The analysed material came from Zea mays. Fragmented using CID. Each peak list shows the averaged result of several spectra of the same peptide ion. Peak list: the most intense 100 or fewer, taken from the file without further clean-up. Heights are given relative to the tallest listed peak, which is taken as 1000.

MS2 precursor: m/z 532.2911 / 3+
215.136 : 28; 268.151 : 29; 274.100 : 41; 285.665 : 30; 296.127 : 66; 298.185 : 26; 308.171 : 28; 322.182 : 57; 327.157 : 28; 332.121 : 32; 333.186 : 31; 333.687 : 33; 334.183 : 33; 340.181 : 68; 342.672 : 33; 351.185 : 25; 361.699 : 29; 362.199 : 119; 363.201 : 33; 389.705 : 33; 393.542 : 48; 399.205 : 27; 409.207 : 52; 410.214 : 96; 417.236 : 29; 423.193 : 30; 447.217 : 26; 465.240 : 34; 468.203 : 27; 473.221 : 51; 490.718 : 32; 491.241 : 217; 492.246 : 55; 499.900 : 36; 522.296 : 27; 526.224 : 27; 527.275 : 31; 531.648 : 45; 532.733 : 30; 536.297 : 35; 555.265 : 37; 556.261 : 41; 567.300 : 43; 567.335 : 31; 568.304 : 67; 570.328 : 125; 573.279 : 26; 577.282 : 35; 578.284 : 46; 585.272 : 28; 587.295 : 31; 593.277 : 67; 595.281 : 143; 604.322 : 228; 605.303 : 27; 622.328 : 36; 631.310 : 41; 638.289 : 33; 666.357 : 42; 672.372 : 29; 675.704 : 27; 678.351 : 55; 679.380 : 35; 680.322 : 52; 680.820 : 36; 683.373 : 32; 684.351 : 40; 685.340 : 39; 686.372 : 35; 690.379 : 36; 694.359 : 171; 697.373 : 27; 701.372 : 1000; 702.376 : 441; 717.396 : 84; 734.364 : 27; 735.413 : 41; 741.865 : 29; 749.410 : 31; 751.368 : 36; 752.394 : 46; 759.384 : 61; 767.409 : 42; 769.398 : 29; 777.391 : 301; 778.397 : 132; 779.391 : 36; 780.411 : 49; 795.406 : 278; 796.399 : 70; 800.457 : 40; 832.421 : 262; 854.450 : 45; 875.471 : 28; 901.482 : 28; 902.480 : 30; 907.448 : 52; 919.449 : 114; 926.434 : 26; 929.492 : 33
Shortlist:
#1 IAHSWVTVPLETNK - confident
Modified residues: none
Share of listed intensity explained: 58%
Bonds covered: 9 of 13
Residues whose order the peaks leave open: I1-H3, T12-K14
Annotation: y6 = 701.372, y6 M+1 = 702.376, b7-H2O = 777.391, b7 = 795.406, y5 = 604.322, y4 = 491.241, b6 = 694.359, b5 = 595.281, b7-H2O M+1 = 778.397, y3 = 362.199, b7 M+1 = 796.399, internal-PLE = 340.181, internal-AHS = 296.127, b3 = 322.182, y4 M+1 = 492.246, b4 = 409.207, y4-H2O = 473.221, a5 = 567.300, a7 = 767.409, a6 = 666.357, y6-NH3 = 684.351, y7 = 800.457, internal-PLETN = 555.265, b7-H2O M+2 = 779.391, b5-H2O = 577.282, y6-NH3^2 = 342.672, y3 M+1 = 363.201, y6-H2O = 683.373, y5-NH3 = 587.295, y8 M+1 = 902.480, y8 = 901.482, y6^2 = 351.185